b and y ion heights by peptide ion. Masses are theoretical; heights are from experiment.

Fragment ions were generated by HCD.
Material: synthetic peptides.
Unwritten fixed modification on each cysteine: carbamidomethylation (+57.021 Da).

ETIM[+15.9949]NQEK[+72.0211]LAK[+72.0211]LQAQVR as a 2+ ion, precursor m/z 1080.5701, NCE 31
```
175.119, 56 [y1]
231.098, 10 [b2]
274.187, 18 [y2]
344.182, 11 [b3]
402.246, 29 [y3]
473.283, 65 [y4]
491.217, 11 [b4]
601.342, 76 [y5]
605.260, 5 [b5]
714.414, 81 [y11^2+]
714.426, 81 [y6]
733.319, 19 [b6]
844.432, 7 [b13^2+]
862.361, 5 [b7]
914.542, 74 [y7]
985.579, 100 [y8]
1062.477, 9 [b8]
1098.663, 56 [y9]
1175.561, 4 [b9]
1246.598, 11 [b10]
1298.779, 35 [y10]
1427.822, 24 [y11]
1555.880, 22 [y12]
1669.923, 19 [y13]
```

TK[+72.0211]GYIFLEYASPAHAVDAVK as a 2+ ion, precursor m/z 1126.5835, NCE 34
```
147.113, 16 [y1]
302.171, 72 [b2]
317.218, 9 [y3]
359.193, 100 [b3]
432.245, 11 [y4]
522.256, 56 [b4]
531.314, 11 [y5]
602.351, 25 [y6]
635.340, 12 [b5]
739.410, 33 [y7]
907.500, 60 [y9]
994.532, 34 [y10]
1065.569, 35 [y11]
1228.632, 49 [y12]
1357.675, 42 [y13]
1470.759, 46 [y14]
1617.827, 44 [y15]
1730.911, 15 [y16]
```

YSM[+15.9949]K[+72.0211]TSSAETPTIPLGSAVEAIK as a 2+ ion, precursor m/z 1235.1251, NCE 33
```
147.113, 4 [y1]
251.103, 3 [b2]
260.197, 4 [y2]
331.234, 7 [y3]
398.138, 11 [b3]
460.277, 13 [y4]
559.345, 9 [y5]
598.254, 8 [b4]
630.382, 7 [y6]
699.302, 6 [b5]
717.414, 7 [y7]
774.436, 15 [y8]
786.334, 3 [b6]
887.520, 3 [y9]
944.403, 2 [b8]
984.572, 100 [y10]
1036.560, 5 [y20^2+]
1073.446, 1 [b9]
1097.656, 7 [y11]
1174.493, 2 [b10]
1198.704, 3 [y12]
1295.757, 43 [y13]
1396.805, 14 [y14]
1485.678, 1 [b13]
1525.847, 8 [y15]
1596.884, 4 [y16]
1683.916, 3 [y17]
1770.948, 5 [y18]
1871.996, 2 [y19]
```

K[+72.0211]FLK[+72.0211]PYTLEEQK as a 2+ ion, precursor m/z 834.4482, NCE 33
```
147.113, 4 [y1]
275.171, 5 [y2]
348.192, 44 [b2]
404.214, 6 [y3]
461.276, 54 [b3]
504.256, 2 [y8^2+]
533.257, 10 [y4]
646.341, 7 [y5]
661.392, 5 [b4]
747.388, 10 [y6]
910.452, 6 [y7]
921.508, 3 [b6]
1007.504, 100 [y8]
1207.620, 23 [y9]
1264.682, 1 [b9]
1320.705, 13 [y10]
1393.725, 2 [b10]
1467.773, 4 [y11]
```

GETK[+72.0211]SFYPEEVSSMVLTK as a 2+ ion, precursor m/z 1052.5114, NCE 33
```
147.113, 6 [y1]
187.071, 8 [b2]
248.160, 9 [y2]
288.119, 5 [b3]
361.245, 7 [y3]
460.313, 9 [y4]
575.267, 6 [b5]
591.353, 7 [y5]
678.385, 6 [y6]
691.847, 2 [y12^2+]
722.336, 3 [b6]
765.417, 17 [y7]
864.486, 10 [y8]
885.399, 3 [b7]
982.452, 2 [b8]
993.529, 8 [y9]
1122.571, 5 [y10]
1219.624, 100 [y11]
1382.687, 35 [y12]
1529.756, 13 [y13]
1616.788, 16 [y14]
```